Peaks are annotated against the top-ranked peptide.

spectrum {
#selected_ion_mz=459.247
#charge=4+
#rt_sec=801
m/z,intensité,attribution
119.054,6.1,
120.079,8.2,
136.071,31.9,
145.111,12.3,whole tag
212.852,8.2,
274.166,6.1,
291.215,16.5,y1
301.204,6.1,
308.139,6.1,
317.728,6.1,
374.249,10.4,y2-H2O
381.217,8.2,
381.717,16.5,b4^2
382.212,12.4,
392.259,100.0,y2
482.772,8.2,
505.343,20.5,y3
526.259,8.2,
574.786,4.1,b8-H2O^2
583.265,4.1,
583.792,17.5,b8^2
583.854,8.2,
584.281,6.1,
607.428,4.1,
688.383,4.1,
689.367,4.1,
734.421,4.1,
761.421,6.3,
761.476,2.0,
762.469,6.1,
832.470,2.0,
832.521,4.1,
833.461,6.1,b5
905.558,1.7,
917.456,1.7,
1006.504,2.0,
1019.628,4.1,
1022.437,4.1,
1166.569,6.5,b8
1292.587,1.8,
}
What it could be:
#1 (itraq4)-SK(itraq4)EEAMSDYITK(itraq4) [very strong]
Calculated mass: 1832.9555 Da; Intensity explained: 53%; Bond coverage: 6 of 11; Precursor neutral mass: 1832.959 Da

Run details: Organism(s): Corchorus olitorius. Sample conditions: run type: fraction series; material: seedling extracellular matrix; extract: CaCl2-extracted cell wall proteins; itraq mix: uninfected control (114), Macrophomina phaseolina infected 24 h (115), 48 h (116), 96 h (117); fraction: SCX fraction 4. The protease used was trypsin. Run on TripleTOF 6600.